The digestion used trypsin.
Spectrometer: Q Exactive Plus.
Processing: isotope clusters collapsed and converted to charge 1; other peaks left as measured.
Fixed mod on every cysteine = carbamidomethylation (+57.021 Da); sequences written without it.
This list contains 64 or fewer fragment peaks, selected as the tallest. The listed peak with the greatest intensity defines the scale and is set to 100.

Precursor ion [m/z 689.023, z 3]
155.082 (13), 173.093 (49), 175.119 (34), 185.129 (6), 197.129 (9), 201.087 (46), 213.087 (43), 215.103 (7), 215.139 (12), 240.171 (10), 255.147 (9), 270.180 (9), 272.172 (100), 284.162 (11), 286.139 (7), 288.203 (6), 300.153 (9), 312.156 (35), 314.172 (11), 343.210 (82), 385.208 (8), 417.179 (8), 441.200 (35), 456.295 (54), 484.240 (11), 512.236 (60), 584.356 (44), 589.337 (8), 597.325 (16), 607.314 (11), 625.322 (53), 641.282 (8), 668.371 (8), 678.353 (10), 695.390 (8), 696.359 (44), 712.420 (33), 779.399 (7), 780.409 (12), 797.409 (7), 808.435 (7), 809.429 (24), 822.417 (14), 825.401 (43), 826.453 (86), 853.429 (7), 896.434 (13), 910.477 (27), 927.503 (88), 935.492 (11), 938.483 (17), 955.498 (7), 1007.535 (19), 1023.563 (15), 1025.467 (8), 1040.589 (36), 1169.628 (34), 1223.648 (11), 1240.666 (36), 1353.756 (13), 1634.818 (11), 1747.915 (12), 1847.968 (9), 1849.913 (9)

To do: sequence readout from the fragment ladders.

The precursor m/z of 689.023 at charge 3+ translates to a neutral mass of 2064.047 Da.

y-ion ladder, read starting at the C-terminus, from H2O plus a proton (19.018):
y1 175.119: +156.101 = R
y2 272.172: +97.053 = P
y3 343.210: +71.038 = A
y4 456.295: +113.085 = L/I
y5 584.356: +128.061 = Q
y6 712.420: +128.064 = Q
y7 826.453: +114.033 = N
y8 927.503: +101.050 = T
y9 1040.589: +113.086 = L/I
y10 1169.628: +129.039 = E
y11 1240.666: +71.038 = A
y12 1353.756: +113.090 = L/I
MH+ exceeds the last y ion by 711.30, corresponding to an unresolved gap

b series from the N-terminal end, starting value H+ (1.007):
b2 201.087: +200.080 = a gap, perhaps A + E
b? 512.236: +311.149 = an unresolved gap
b? 641.282: +129.046 = E
b? 825.401: +184.119 = a gap, perhaps A + L/I
b? 896.434: +71.033 = A

From b 641.282, y 1353.756 and the neutral mass: 71.02 = A

That gives {200.080}{311.149}EALAELTNQQLAPR; these steps do not settle the rest. L stands for leucine or isoleucine, which have the same mass.

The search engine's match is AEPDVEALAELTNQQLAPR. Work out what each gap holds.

Gap 200.080 -> AE (200.080)
Gap 311.149 -> PDV (311.148)
Its calculated mass is 2064.049 Da, and the precursor gives 2064.047.

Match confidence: 99%
Assigned peaks:
175.119 → y1
272.172 → y2
343.210 → y3
456.295 → y4
584.356 → y5
712.420 → y6
826.453 → y7
927.503 → y8
1040.589 → y9
1169.628 → y10
1240.666 → y11
1353.756 → y12
201.087 → b2
512.236 → b5
641.282 → b6
825.401 → b8
896.434 → b9
255.147 → y2-NH3
695.390 → y6-NH3
809.429 → y7-NH3
910.477 → y8-NH3
1023.563 → y9-NH3
1223.648 → y11-NH3
668.371 → y12-H2O(2+)
1847.968 → y17-NH3
173.093 → a2
484.240 → a5
797.409 → a8
185.129 → int(AL)
197.129 → int(LT-H2O)
213.087 → int(PD)
215.103 → int(DV)
215.139 → int(LT)
312.156 → int(PDV)
314.172 → int(EAL)
385.208 → int(EALA)
441.200 → int(EPDV)
625.322 → int(PDVEAL)